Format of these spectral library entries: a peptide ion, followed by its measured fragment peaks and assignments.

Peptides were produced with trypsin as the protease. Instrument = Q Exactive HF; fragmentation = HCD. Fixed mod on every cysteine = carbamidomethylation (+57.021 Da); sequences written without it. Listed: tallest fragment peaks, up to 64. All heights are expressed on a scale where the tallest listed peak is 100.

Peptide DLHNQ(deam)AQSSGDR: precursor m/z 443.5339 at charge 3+
101.071 32 imm. Q
102.055 46
104.071 19
110.072 43 imm. H
115.087 27
116.071 25
117.066 21
120.081 15
122.081 31
127.039 19
127.051 25
129.066 17
129.103 80
130.050 16
130.086 20
136.076 17
145.050 16
145.061 27
147.113 24
158.092 22 y(1)-NH3
175.119 100 y(1)
175.123 34
187.071 18
187.144 31
193.134 22
194.081 24
201.123 16 a(2)
211.144 34
213.087 16
215.139 14
221.084 14
226.119 14
239.095 21
240.134 14
241.068 16
250.130 23
251.068 23
255.084 41
256.093 35
270.150 15
278.664 33
282.097 14
283.140 18
313.114 14
314.134 21
331.209 46
347.167 32 y(3)
366.178 28 b(3)
425.154 14
425.167 16
425.190 17 y(8)²⁺
425.204 16
426.187 26
427.266 14
434.199 36 y(4)
480.220 18 b(4)
498.231 15
521.231 75 y(5)
556.320 63
609.262 43 b(5)
613.342 97
632.263 26 y(6)-NH3
680.300 26 b(6)
742.383 24
Reliability: very likely, 95%